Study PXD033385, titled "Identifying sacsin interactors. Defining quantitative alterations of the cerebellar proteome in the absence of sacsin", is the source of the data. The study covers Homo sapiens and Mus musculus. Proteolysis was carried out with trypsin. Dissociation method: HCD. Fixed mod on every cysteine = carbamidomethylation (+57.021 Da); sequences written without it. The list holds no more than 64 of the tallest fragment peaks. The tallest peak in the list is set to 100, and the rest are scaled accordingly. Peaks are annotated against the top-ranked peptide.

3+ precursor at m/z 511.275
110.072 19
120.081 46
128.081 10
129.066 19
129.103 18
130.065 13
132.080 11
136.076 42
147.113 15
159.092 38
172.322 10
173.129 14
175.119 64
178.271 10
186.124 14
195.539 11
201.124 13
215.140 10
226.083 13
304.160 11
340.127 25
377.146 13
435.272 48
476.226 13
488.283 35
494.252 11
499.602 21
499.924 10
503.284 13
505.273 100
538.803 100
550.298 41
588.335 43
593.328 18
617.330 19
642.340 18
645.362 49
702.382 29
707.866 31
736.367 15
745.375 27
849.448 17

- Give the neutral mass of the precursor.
  1530.803 Da = 3 × (m/z − 1.00728).

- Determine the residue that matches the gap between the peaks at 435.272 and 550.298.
  Here the gap is 115.026, a match for aspartate (D) with its residue mass of 115.027.

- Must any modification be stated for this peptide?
  None.

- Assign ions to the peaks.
  505.273 -> precursor-H2O³⁺, 538.803 -> y8²⁺, 175.119 -> y1, 645.362 -> y10²⁺, 435.272 -> y3, 120.081 -> immonium F, 588.335 -> y9²⁺, 550.298 -> y4, 159.092 -> immonium W, 702.382 -> y11²⁺, 340.127 -> b3-NH3, 503.284 -> y7²⁺, 226.083 -> b2-NH3

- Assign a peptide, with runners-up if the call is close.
  1. QNNVARLWDFLR - 0.99

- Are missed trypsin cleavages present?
  1 (after R6).

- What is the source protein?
  Spectrin beta chain (Sptbn2, Q68FG2, Mus musculus), residues 506 to 517.

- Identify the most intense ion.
  Assignment for m/z 505.273: precursor-H2O³⁺, i.e. the whole peptide after loss of water.

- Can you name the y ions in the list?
  y1, y3, y4, y7, y8, y9, y10 and y11.